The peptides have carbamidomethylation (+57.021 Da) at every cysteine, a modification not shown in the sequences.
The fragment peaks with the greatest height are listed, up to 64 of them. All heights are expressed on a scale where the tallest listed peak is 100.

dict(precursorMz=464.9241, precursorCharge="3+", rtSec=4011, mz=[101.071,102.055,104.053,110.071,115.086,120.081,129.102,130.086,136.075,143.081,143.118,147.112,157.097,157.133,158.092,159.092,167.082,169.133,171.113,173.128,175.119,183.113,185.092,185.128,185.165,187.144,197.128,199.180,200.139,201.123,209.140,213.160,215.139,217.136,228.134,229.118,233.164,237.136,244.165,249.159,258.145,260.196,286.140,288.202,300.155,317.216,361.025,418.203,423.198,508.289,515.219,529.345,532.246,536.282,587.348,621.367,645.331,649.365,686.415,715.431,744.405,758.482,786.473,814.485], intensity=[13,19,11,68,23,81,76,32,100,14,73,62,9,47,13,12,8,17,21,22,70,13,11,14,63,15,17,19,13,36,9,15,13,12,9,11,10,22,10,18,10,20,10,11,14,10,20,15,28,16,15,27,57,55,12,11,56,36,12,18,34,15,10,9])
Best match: HVDALLVINNER, 0.99
Theoretical neutral mass: 1391.7521 Da
Precursor error: -1.2 ppm
Matched intensity: 33%
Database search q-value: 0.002
Precursor neutral mass: 1391.750 Da
Order not shown by the fragments: H1-V2, D3-A4, N10-E11
Fragment ions:
- y1, 175.119
- y3, 418.203
- y4, 532.246
- y5, 645.331
- y6, 744.405
- b2, 237.136
- b4, 423.198
- b5, 536.282
- b6, 649.365
- y1-NH3, 158.092
- y4-NH3, 515.219
- a2, 209.140
- a5, 508.289
- a6, 621.367
- internal-VDA, 286.140
- internal-DAL, 300.155
- immonium E, 102.055
- immonium H, 110.071

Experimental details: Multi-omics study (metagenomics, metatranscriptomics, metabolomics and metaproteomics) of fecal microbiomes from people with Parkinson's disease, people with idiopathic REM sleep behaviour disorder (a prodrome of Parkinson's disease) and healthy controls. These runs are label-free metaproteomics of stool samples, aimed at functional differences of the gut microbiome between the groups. Sample conditions: organism: human gut metagenome; material: feces. Peptides were generated by digestion with trypsin. Acquired on Q Exactive HF.